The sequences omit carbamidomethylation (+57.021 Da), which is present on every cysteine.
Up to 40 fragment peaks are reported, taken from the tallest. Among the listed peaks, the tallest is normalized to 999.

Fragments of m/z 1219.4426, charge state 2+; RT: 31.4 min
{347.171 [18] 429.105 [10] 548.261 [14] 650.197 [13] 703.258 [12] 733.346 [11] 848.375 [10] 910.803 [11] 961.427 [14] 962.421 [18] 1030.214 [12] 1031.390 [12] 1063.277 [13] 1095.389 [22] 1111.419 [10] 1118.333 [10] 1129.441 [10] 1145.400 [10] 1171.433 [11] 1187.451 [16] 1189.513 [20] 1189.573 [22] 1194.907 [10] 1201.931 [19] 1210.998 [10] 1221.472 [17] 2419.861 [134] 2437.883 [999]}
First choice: EDQEGSGGDY(ph)MPMNNWGSGNGR
Assignment confidence: low
Marked peaks:
ion	m/z
precursor	2437.883
y(11)	1189.513
y(9)	961.427
b(7)	703.258
y(7)	733.346
b(10)	1118.333

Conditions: Organism: Homo sapiens. Digestion was done with trypsin.